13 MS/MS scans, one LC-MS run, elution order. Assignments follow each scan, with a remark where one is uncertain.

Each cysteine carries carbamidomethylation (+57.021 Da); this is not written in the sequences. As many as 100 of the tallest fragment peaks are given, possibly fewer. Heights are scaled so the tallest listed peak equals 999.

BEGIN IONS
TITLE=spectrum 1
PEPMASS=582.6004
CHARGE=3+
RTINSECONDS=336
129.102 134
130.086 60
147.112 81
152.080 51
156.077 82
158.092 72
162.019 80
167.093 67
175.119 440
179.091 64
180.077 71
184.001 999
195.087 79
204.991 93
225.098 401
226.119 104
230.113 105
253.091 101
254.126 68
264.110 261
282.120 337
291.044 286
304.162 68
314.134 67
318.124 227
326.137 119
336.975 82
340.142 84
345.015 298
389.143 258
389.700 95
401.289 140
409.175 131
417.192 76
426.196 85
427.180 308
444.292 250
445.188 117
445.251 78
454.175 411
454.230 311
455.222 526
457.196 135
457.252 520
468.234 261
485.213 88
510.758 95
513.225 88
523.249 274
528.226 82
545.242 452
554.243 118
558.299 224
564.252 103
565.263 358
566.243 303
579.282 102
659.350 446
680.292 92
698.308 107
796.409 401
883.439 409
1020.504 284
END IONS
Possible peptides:
  SGHSGYHHSHTTPQGR (prob. 99%)
Precursor mass error: +0.9 ppm; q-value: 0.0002; Precursor neutral mass: 1744.779 Da
Ion assignments:
mz,ion
175.119,y1
457.252,y4
558.299,y5
659.350,y6
796.409,y7
883.439,y8
1020.504,y9
510.758,y9²⁺
579.282,y10²⁺
282.120,b3
158.092,y1-NH3
389.700,y7-H2O²⁺
264.110,b3-H2O
254.126,a3

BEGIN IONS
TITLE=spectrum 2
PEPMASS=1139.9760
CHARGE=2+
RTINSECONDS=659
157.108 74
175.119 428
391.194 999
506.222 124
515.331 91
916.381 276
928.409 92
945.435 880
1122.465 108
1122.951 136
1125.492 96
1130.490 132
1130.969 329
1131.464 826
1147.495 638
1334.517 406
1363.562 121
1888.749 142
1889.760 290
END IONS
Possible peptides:
  RQGSSVSQDSDSEGHSEDSER (prob. 90%)
Precursor mass error: +1.9 ppm; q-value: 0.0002; Precursor neutral mass: 2277.937 Da
Ion assignments:
mz,ion
175.119,y1
391.194,y3
506.222,y4
916.381,y8
1334.517,y12
945.435,b9
1147.495,b11
1363.562,b13
1888.749,b18
157.108,y1-H2O
928.409,b9-NH3
1130.490,b11-NH3
1130.969,precursor-H2O²⁺
1131.464,precursor-NH3²⁺
1889.760,b18 isotope

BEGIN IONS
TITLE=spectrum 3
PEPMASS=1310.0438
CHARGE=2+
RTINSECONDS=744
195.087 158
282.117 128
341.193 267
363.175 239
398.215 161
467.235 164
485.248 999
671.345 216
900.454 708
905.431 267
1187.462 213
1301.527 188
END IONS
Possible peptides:
  GSSGSQASDSEGHSENSDTQSVSGHGK (prob. 60%)
Precursor neutral mass: 2618.073 Da
Ion assignments:
mz,ion
341.193,y3
398.215,y4
485.248,y5
671.345,y7
900.454,y9
1187.462,b13
467.235,y5-H2O
1301.527,precursor-NH3²⁺
195.087,internal-GH
282.117,internal-GHS

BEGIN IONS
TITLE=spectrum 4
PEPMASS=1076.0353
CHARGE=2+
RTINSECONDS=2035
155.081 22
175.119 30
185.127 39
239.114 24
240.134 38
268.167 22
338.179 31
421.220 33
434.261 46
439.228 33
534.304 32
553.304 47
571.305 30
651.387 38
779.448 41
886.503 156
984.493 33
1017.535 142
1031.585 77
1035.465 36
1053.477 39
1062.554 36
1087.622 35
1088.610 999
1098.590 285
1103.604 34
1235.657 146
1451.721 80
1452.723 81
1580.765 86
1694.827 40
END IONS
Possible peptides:
  EAEKLESEHPDQAQAILSR (prob. 90%)
Precursor mass error: -2.0 ppm; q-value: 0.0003; Precursor neutral mass: 2150.056 Da
Ion assignments:
mz,ion
175.119,y1
886.503,y8
1098.590,y10
1235.657,y11
1451.721,y13
1580.765,y14
571.305,b5
1053.477,b9
984.493,y9-NH3
553.304,b5-H2O
1035.465,b9-H2O
1452.723,y13 isotope

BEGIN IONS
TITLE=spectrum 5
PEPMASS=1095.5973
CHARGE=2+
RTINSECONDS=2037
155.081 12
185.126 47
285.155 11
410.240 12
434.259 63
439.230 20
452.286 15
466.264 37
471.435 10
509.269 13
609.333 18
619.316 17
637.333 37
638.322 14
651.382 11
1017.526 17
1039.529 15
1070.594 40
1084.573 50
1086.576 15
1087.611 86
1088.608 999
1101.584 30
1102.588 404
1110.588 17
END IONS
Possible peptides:
  CKGQLLIFGATNWDLIGRK (prob. 40%)
Precursor neutral mass: 2189.180 Da
Ion assignments:
mz,ion
1102.588,y9
1088.608,b10
1084.573,y9-H2O
1070.594,b10-H2O
1086.576,precursor-H2O²⁺

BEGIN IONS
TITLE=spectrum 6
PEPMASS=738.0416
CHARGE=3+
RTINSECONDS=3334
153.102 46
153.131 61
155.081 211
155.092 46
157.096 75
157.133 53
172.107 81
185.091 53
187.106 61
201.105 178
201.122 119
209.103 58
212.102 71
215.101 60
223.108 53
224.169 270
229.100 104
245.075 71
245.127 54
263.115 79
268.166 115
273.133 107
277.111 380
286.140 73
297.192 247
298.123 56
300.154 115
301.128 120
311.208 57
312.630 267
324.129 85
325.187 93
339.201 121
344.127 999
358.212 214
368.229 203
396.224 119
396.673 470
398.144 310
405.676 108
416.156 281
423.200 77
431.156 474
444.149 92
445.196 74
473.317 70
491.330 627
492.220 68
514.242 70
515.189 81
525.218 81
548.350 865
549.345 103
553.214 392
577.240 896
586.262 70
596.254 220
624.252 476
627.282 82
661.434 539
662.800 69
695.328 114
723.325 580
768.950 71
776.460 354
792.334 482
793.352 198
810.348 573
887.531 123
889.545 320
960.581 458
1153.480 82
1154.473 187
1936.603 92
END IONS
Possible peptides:
  ESISQSNYPM[+15.9949]VNSVFIPRK (prob. 60%)
Precursor neutral mass: 2211.103 Da
Ion assignments:
mz,ion
960.581,y8
1153.480,b10

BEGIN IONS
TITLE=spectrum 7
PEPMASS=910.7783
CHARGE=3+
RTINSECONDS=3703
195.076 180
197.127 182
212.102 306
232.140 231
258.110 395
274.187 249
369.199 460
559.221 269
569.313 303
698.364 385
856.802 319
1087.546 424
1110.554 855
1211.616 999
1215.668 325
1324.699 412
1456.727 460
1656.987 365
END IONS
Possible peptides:
  EGAFDGAASVQELMLTGNQLETVHGR (prob. 90%)
Precursor mass error: +1.9 ppm; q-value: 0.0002; Precursor neutral mass: 2729.313 Da
Ion assignments:
mz,ion
232.140,y2
369.199,y3
569.313,y5
698.364,y6
1110.554,y10
1211.616,y11
1324.699,y12
258.110,b3
559.221,b6-H2O

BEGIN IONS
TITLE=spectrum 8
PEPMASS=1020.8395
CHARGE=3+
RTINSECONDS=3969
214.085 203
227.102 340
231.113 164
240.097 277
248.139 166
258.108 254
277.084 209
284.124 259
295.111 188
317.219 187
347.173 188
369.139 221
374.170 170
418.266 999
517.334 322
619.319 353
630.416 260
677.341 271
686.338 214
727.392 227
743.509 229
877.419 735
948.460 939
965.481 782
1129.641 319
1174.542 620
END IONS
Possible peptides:
  QFAPIHAEAPEFMEM[+15.9949]SVEQEILVTGIK (prob. 50%)
  QFAPIHAEAPEFM[+15.9949]EMSVEQEILVTGIK (prob. 40%)
Precursor neutral mass: 3059.497 Da
Ion assignments for the first candidate:
mz,ion
317.219,y3
418.266,y4
517.334,y5
630.416,y6
743.509,y7
1129.641,y10
347.173,b3
965.481,b9
677.341,b6-NH3
877.419,b8-NH3
948.460,b9-NH3
1174.542,b11-NH3
248.139,a2
227.102,internal-PE
240.097,internal-EQ-H2O
258.108,internal-EQ
277.084,internal-EM[+15.9949]
374.170,internal-PEF
619.319,internal-PIHAEA

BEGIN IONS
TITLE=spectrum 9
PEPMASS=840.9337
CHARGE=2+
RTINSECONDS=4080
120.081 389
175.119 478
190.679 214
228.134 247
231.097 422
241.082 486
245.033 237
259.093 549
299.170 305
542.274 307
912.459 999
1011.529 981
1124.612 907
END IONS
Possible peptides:
  EEINALVQELGFYR (prob. 90%)
Precursor mass error: +0.6 ppm; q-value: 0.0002; Precursor neutral mass: 1679.853 Da
Ion assignments:
mz,ion
175.119,y1
542.274,y4
912.459,y7
1011.529,y8
1124.612,y9
259.093,b2
241.082,b2-H2O
231.097,a2
228.134,internal-IN
299.170,internal-INA
120.081,imm. F

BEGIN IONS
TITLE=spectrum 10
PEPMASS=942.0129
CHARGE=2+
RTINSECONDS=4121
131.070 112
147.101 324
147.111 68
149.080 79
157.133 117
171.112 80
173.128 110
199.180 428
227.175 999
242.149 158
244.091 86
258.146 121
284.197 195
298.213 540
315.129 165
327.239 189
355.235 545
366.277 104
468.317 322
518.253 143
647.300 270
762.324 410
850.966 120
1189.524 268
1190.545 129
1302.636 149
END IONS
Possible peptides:
  ILAIGLINEALDEGDAQK (prob. 99%)
Precursor mass error: +3.4 ppm; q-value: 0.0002; Precursor neutral mass: 1882.011 Da
Ion assignments:
mz,ion
147.111,y1
518.253,y5
647.300,y6
762.324,y7
1189.524,y11
1302.636,y12
227.175,b2
298.213,b3
468.317,b5
258.146,y2-NH3
199.180,a2
171.112,internal-IG
242.149,internal-AIG
244.091,internal-NE
284.197,internal-IGL
315.129,internal-NEA
355.235,internal-LAIG

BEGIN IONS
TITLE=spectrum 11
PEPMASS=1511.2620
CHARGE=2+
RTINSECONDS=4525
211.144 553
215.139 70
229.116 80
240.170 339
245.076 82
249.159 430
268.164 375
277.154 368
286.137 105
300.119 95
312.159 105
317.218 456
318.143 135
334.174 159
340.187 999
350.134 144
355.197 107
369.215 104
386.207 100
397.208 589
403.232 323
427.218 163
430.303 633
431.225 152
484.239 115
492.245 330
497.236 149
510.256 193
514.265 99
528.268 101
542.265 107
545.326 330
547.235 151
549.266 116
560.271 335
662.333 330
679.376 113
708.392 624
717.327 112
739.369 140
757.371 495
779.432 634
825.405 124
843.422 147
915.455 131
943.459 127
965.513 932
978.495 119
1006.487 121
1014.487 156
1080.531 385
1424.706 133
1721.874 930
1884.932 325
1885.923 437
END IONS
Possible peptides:
  YIYGPIESTIYPISGSSLDWAYDLGIK (prob. 90%)
Precursor mass error: +1.2 ppm; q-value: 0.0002; Precursor neutral mass: 3020.509 Da
Ion assignments:
mz,ion
317.218,y3
430.303,y4
545.326,y5
708.392,y6
779.432,y7
965.513,y8
1080.531,y9
1424.706,y13
1721.874,y16
1884.932,y17
277.154,b2
497.236,b4
1006.487,b9-H2O
249.159,a2
211.144,internal-PI
215.139,internal-TI
229.116,internal-LD
268.164,internal-GPI
286.137,internal-DLG
318.143,internal-YGP
334.174,internal-IYG
340.187,internal-PIE
350.134,internal-AYD
355.197,internal-PISG
397.208,internal-GPIE
427.218,internal-PIES
528.268,internal-PIEST
1885.923,y17 isotope

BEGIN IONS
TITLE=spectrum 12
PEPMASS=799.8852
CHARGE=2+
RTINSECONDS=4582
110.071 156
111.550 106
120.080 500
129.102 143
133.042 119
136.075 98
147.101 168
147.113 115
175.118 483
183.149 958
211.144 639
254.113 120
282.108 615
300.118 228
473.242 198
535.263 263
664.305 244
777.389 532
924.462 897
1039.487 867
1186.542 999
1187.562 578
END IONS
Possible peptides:
  DSPLFDFIESCLR (prob. 90%)
Precursor mass error: +7.0 ppm; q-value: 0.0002; Precursor neutral mass: 1597.756 Da
Ion assignments:
mz,ion
175.118,y1
535.263,y4
664.305,y5
777.389,y6
924.462,y7
1039.487,y8
1186.542,y9
300.118,b3
282.108,b3-H2O
183.149,internal-PL-CO
211.144,internal-PL
120.080,imm. F
133.042,imm. C(cam)

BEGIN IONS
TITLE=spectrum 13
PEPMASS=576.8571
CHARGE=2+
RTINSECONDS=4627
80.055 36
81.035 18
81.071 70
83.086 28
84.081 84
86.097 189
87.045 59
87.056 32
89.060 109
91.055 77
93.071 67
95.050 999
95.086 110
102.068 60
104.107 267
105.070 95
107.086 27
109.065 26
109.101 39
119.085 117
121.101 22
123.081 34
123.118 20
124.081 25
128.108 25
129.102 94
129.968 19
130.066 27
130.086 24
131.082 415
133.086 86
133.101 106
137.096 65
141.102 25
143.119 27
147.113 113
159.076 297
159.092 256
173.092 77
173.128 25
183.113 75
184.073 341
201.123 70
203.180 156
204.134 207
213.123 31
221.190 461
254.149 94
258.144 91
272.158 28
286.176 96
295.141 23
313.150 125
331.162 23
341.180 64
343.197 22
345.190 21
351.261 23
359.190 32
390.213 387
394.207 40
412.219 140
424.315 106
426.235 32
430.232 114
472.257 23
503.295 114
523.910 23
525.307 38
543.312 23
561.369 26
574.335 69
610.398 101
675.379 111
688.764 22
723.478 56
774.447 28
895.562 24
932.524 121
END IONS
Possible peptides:
  VGTTALPPRLK (prob. 90%)
Precursor mass error: -2.6 ppm; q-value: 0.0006; Precursor neutral mass: 1151.700 Da
Ion assignments:
mz,ion
147.113,y1
610.398,y5
723.478,y6
895.562,y8
258.144,b3
359.190,b4
430.232,b5
543.312,b6
130.086,y1-NH3
341.180,b4-H2O
412.219,b5-H2O
525.307,b6-H2O
129.102,a2
84.081,imm. K-NH3
86.097,imm. L/I

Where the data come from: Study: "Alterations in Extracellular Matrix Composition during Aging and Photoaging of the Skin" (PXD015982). The sample under study is from Homo sapiens. Proteins were proteolysed with trypsin. MS used: LTQ Orbitrap Velos.